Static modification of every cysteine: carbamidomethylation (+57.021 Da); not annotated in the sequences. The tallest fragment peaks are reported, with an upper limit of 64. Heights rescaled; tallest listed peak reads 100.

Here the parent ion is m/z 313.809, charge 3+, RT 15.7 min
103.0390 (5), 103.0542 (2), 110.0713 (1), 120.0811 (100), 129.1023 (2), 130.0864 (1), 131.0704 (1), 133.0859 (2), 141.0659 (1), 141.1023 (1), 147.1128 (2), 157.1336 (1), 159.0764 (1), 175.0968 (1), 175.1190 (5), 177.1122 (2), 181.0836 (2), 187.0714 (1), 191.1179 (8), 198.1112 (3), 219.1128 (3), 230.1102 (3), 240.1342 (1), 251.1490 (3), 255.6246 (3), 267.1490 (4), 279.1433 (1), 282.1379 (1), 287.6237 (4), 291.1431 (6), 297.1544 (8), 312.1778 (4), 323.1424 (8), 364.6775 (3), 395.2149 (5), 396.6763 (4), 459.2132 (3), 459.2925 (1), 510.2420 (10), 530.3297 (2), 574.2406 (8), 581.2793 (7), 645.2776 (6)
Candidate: FFADM[Oxidation]HR
Match probability: 99%
Next best: none
Modified residues: oxidation on M5; Calculated monoisotopic mass: 938.4069 Da; Cleavages seen: 6 of 6; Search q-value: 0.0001; Precursor neutral mass: 938.405 Da; Order taken from the database: none
Identified fragments: imm. H (110.0713), imm. F (120.0811), int. AD-CO (159.0764), y1 (175.1190), int. AD (187.0714), int. FA-CO (191.1179), y3-CH4SO^2+ (198.1112), int. FA (219.1128), y3^2+ (230.1102), y4-CH4SO^2+ (255.6246), a2 (267.1490), y4^2+ (287.6237), y5-CH4SO^2+ (291.1431), y2 (312.1778), y5^2+ (323.1424), y6-CH4SO^2+ (364.6775), y3-CH4SO (395.2149), y6^2+ (396.6763), y3 (459.2132), y4-CH4SO (510.2420), y4 (574.2406), y5-CH4SO (581.2793), y5 (645.2776)

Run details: Protease used: trypsin. Run on Orbitrap Exploris 480, fragmented with HCD.